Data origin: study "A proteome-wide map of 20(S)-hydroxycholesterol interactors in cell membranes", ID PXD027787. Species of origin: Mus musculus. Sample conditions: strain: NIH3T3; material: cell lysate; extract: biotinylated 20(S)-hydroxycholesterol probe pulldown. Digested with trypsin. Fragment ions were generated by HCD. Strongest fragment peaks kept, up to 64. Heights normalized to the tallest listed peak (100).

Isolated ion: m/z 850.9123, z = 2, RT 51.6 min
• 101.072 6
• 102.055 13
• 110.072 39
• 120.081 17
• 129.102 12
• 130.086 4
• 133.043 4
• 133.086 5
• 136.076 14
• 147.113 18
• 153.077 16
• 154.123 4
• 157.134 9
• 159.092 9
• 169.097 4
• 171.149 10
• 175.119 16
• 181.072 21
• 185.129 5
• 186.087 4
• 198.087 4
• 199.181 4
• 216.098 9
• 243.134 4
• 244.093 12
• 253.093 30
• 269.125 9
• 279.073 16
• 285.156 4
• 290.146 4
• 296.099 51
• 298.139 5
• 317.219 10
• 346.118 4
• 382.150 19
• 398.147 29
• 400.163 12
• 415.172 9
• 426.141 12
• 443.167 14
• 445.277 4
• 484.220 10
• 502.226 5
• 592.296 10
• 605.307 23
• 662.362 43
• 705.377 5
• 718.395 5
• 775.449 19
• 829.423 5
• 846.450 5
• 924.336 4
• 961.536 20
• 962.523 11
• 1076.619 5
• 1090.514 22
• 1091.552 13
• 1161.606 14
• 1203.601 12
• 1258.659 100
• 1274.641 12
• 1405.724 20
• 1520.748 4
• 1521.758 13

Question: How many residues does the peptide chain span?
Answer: A total of 14 residues.

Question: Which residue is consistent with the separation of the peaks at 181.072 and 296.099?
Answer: The gap equals 115.027 and corresponds to aspartate (D), which has a residue mass of 115.027.

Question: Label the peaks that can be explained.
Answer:
175.12 → y1 +R
662.36 → y6
775.45 → y7 +I
1161.61 → y10 +AEW
1258.66 → y11 +P
1405.72 → y12 +F
1520.75 → y13 +D
181.07 → b1 +(+43.01)-H
296.10 → b2 +D
443.17 → b3 +F
153.08 → a1
415.17 → a3
169.10 → int. PA
298.14 → int. PAE
484.22 → int. PAEW
102.06 → imm E
110.07 → imm H
120.08 → imm F
159.09 → imm W

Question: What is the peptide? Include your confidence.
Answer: (+43.01)-HDFPAEWIPATFAR
ID confidence: 0.90
Not ruled out: none

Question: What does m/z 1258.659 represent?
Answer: mz=1258.659; ion=y11; description=the last 11 residues (PAEWIPATFAR), charge 1+

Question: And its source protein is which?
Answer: Molybdate-anion transporter (Mfsd5, Q921Y4), residues 160 to 173.

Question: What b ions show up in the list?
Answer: b1, b2 and b3.

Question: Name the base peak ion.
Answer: The m/z 1258.659 peak is y11, meaning the last 11 residues (PAEWIPATFAR), charge 1+.